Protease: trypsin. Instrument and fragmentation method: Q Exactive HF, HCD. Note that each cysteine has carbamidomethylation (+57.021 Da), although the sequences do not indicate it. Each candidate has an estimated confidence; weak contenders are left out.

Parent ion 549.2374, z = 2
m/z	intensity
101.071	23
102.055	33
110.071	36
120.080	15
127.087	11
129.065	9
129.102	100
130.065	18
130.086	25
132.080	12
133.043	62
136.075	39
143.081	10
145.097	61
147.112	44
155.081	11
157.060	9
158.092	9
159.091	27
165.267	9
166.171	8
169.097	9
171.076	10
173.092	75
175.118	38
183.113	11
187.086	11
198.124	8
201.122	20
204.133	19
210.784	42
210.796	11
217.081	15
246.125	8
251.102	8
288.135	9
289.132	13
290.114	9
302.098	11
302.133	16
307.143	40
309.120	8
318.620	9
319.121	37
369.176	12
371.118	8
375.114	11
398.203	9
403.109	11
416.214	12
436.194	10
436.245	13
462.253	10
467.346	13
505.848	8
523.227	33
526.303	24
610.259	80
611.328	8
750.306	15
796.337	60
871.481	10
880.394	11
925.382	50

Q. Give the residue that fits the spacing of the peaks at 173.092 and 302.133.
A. The gap is 129.041, which matches glutamate (E), residue mass 129.043.

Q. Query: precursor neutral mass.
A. M = (m/z − 1.00728) × 2 = 1096.460 Da.

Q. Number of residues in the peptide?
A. Its length is 9 residues.

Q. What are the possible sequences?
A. TAEWSSCTR 99%

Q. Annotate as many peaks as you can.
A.
* 175.118 = y1+
* 436.194 = y3+
* 523.227 = y4+
* 610.259 = y5+
* 796.337 = y6+
* 925.382 = y7+
* 173.092 = b2+
* 302.133 = b3+
* 158.092 = y1-NH3+
* 155.081 = b2-H2O+
* 145.097 = a2+
* 102.055 = imm E
* 133.043 = imm C(cam)
* 159.091 = imm W

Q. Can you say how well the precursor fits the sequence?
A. Error -0.5 ppm vs. calculated m/z 549.2377.